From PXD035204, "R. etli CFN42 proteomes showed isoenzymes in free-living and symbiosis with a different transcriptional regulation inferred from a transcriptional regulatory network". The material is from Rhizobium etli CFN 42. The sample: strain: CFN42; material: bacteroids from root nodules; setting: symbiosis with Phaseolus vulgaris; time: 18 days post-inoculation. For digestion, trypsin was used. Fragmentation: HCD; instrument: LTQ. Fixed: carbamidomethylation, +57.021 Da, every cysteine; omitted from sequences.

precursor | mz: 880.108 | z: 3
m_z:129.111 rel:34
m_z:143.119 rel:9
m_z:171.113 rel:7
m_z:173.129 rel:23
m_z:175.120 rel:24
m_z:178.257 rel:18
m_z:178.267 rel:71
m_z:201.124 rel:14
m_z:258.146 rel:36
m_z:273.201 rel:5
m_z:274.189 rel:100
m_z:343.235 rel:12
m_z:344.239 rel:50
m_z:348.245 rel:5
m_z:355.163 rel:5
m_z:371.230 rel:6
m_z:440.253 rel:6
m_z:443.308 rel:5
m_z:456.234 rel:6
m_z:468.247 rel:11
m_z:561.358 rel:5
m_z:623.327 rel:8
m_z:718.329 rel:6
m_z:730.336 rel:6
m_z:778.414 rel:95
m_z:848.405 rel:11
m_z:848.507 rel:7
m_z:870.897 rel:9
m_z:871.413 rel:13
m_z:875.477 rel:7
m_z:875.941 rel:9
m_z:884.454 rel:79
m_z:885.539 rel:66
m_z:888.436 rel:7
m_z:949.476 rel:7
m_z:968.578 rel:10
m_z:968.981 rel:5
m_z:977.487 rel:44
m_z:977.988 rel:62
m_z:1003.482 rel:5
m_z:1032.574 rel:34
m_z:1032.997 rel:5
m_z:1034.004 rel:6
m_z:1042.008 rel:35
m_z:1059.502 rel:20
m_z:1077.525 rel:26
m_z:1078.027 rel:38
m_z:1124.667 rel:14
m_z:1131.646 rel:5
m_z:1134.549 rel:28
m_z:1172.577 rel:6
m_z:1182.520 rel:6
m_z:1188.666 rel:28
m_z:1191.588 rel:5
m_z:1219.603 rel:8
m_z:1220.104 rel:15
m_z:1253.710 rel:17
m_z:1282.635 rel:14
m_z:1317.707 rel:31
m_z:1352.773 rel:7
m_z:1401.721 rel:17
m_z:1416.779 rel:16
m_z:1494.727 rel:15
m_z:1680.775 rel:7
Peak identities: 175.12 = y1, 274.19 = y2, 623.33 = y5, 778.41 = y13^2+, 884.45 = y15^2+, 977.49 = y17^2+, 1042.01 = y18^2+, 1077.53 = y19^2+, 1134.55 = y20^2+, 1219.60 = y22^2+, 201.12 = b2, 258.15 = b3, 371.23 = b4, 871.41 = b9, 875.94 = y15-NH3^2+, 968.98 = y17-NH3^2+, 1033.00 = y18-H2O^2+, 468.25 = b5-NH3, 173.13 = a2, 343.24 = a4, 143.12 = LG-CO internal, 171.11 = LG internal, 977.99 = y17^2+ M+1, 1078.03 = y19^2+ M+1, 1220.10 = y22^2+ M+1
Putative peptide: SLGLNAEGEPDGPAQLYFRPHDVR 99%
Calculated mass: 2637.2936 Da
Intensity explained: 54%
Bond coverage: 11 of 23
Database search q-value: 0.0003
From protein: Probable sulfate uptake ABC transporter, ATP-binding protein (RHE_PE00256, Q2K0P8)
Location: 258-281
Precursor neutral mass: 2637.302 Da
Residues whose order the peaks leave open: S1-L2, G8-E9, P10-D11, G12-R19, P20-D22